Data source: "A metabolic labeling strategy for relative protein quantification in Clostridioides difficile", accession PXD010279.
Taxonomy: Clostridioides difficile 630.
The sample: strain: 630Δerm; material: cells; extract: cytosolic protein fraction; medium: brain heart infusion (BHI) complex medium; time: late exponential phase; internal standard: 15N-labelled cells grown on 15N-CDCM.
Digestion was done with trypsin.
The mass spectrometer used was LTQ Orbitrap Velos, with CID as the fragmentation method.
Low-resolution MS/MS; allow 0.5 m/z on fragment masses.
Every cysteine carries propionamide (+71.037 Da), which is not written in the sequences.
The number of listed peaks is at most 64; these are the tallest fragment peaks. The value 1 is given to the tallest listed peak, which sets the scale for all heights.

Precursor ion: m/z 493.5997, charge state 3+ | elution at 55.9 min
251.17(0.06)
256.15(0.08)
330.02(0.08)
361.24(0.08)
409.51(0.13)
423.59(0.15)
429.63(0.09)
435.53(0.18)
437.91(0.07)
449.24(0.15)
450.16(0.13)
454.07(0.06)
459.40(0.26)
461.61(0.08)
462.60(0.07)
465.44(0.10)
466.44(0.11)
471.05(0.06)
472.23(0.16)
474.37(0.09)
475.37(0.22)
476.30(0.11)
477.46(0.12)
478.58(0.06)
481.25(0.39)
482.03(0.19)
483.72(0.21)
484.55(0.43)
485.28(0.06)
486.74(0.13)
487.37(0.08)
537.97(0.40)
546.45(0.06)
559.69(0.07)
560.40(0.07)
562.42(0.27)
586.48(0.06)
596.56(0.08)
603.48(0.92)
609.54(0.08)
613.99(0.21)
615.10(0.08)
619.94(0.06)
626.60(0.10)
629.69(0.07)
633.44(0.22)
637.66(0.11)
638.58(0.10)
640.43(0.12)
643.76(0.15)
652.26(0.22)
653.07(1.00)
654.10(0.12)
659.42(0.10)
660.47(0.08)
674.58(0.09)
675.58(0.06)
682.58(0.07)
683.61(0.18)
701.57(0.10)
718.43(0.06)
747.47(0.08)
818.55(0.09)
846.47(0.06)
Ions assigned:
459.40,b9 2+
487.37,y5-H2O
562.42,y6
633.44,y7
747.47,b7
846.47,b8
Ranking:
1. GYQLVDAVAGSSIAK	fairly confident
Theoretical neutral mass: 1477.7777 Da
Error: -0.3 ppm
Share of listed intensity explained: 10%
Bond coverage: 3 of 14
Protein match: Cell wall binding protein cwp12 (cwp12, Q183N1)
Location: 248-262
Taxon: Clostridioides difficile
Residues the ladder does not order: G1-A7, G10-K15